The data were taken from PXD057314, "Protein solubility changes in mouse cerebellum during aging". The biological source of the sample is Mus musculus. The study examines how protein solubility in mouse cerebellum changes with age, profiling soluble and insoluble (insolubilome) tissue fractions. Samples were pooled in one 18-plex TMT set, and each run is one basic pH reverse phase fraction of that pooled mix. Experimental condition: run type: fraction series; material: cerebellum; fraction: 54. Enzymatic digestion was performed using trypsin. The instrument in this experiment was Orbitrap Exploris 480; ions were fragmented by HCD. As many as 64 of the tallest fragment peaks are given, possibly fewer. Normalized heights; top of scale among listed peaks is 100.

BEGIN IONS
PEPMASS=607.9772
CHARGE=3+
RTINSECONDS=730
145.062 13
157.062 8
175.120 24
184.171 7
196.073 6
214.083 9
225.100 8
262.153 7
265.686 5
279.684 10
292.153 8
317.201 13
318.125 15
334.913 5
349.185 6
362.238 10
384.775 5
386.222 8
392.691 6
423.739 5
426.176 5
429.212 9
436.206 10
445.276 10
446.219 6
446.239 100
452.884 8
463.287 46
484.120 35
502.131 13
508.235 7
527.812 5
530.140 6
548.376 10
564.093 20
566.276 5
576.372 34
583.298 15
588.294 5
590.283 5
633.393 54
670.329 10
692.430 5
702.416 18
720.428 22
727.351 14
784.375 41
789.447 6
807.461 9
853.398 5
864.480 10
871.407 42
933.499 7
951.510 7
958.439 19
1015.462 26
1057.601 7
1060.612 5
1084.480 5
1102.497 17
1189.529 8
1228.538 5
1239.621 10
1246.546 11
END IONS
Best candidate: (tmtpro)-GTLGSSGSSGGSHPSSR
Estimated confidence: very high, 99%
Modifications: a TMTpro tag on the N-terminus
Theoretical neutral mass: 1820.8938 Da
Mass error: +8.8 ppm
Protein match: Abl interactor 2 (Abi2, A0A087WRS3)
Residues: 184-200
Species: Mus musculus
Neutral mass: 1820.910 Da
Order not shown by the fragments: none
Interpreted peaks: 145.062 [GS internal], 175.120 [y1], 225.100 [SH internal], 262.153 [y2], 292.153 [y5++], 349.185 [y3], 362.238 [b1], 392.691 [y8++], 429.212 [y4-NH3], 436.206 [y9++], 445.276 [b2-H2O], 446.239 [y4], 463.287 [b2], 508.235 [y11++], 548.376 [a3], 566.276 [y5-NH3], 576.372 [b3], 583.298 [y5], 633.393 [b4], 670.329 [y6], 692.430 [a5], 702.416 [b5-H2O], 720.428 [b5], 727.351 [y7], 784.375 [y8], 789.447 [b6-H2O], 807.461 [b6], 853.398 [y9-H2O], 864.480 [b7], 871.407 [y9], 933.499 [b8-H2O], 951.510 [b8], 958.439 [y10], 1015.462 [y11], 1084.480 [y12-H2O], 1102.497 [y12], 1189.529 [y13], 1228.538 [y14-H2O], 1239.621 [b12], 1246.546 [y14]